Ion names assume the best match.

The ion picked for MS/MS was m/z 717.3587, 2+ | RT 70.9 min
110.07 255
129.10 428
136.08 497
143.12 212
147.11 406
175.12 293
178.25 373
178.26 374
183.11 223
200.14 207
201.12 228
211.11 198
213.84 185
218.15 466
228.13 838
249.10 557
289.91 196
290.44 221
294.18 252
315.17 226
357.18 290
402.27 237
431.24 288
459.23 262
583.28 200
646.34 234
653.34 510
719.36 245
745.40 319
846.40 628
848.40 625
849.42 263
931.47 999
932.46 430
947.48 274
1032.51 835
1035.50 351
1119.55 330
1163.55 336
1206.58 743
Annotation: 147.11 y1+; 218.15 y2+; 402.27 y4+; 646.34 y6+; 745.40 y7+; 931.47 y9+; 1032.51 y10+; 1119.55 y11+; 1206.58 y12+; 228.13 b2+; 315.17 b3+; 129.10 y1-H2O+; 201.12 y2-NH3+; 211.11 b2-NH3+; 200.14 a2+
Peptide: LNSSTGEVEDALAK, probability 0.99
Mods: none
Theoretical neutral mass: 1432.7046 Da
Precursor error: -1.2 ppm
Share of listed intensity explained: 45%
Observed mass: 1432.703 Da
Order not shown by the fragments: L1-N2, G6-E7, E9-D10, A11-L12

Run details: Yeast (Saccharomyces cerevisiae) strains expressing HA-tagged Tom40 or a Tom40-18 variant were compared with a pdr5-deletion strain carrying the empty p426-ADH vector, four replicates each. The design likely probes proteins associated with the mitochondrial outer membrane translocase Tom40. The sample: organism: Saccharomyces cerevisiae. Peptides were produced with trypsin as the protease. These are HCD spectra.